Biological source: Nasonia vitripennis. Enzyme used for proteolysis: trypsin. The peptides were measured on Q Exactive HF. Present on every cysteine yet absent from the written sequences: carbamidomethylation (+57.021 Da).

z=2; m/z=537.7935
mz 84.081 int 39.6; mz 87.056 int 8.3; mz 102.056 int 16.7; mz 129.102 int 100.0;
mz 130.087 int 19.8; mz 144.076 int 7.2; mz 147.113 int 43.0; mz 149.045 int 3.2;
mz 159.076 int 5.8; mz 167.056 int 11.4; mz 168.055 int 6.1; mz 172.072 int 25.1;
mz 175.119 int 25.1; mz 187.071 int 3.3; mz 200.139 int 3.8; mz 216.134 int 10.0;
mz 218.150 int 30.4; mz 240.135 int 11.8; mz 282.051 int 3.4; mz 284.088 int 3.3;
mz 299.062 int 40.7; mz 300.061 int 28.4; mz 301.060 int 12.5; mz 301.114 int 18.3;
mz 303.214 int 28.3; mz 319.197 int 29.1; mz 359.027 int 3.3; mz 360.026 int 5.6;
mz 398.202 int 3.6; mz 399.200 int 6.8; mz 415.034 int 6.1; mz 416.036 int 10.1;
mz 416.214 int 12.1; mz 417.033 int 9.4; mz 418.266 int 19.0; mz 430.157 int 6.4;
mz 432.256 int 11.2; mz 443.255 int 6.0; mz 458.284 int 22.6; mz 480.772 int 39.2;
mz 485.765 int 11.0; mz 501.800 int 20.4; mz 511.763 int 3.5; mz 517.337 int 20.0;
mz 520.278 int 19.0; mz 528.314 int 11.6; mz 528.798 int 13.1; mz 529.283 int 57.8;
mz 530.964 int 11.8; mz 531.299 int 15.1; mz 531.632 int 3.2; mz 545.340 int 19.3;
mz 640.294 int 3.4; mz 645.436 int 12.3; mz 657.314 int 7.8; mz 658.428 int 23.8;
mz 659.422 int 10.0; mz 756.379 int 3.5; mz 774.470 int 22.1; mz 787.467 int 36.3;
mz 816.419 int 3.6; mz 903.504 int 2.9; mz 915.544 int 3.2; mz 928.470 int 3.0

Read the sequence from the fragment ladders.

Precursor neutral mass is 1073.572 Da (m/z 537.7935, charge state 2+).

y series, C-terminal end first, starting from the mass of water plus a proton (19.018):
y1 147.113: +128.095 = K
y2 218.150: +71.037 = A
y3 319.197: +101.047 = T
y4 418.266: +99.069 = V
y5 517.337: +99.071 = V
y6 645.436: +128.099 = K
y7 774.470: +129.034 = E
y8 903.504: +129.034 = E
Interval from the last y ion to the full peptide (MH+): 171.08 = a gap that may be G + N (this step gives no order)

b ions: N-terminus first, starting mass one proton (1.007):
b2 172.072: +171.065 = a gap that may be G + N (this step gives no order)
b3 301.114: +129.042 = E
b4 430.157: +129.043 = E
b6 657.314: +227.157 = a gap that may be A + R, or K + V (this step gives no order)
b7 756.379: +99.065 = V
b9 928.470: +172.091 = a gap that may be A + T (this step gives no order)
Step from the last b ion to MH+ less water: 128.10 = K

Result: {171.065}EEKVVTAK, incomplete where a mass is shown.

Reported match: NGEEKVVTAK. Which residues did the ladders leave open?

Gap 171.065 -> NG (171.064)
Its calculated mass is 1073.572 Da, and the precursor gives 1073.572.

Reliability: 99%
Labelled peaks:
129.102 → y1-H2O
529.283 → parent-NH3++
147.113 → y1
84.081 → Imm-K-NH3
480.772 → y9++
218.150 → y2
319.197 → y3
172.072 → b2
774.470 → y7
517.337 → y5
130.087 → y1-NH3
418.266 → y4
301.114 → b3
102.056 → Imm-E
645.436 → y6
87.056 → a1
657.314 → b6
144.076 → a2
430.157 → b4
443.255 → y8-H2O++
200.139 → y2-H2O
756.379 → b7
640.294 → b6-NH3
284.088 → b3-NH3
928.470 → b9
903.504 → y8
Looks chimeric with: ASKELIEKR, 2+, precursor 537.32. Ions: b2 159.076, y1 175.119, y2 303.214, b4 416.214, y3 432.256, y4 545.340, y5 658.428, y6 787.467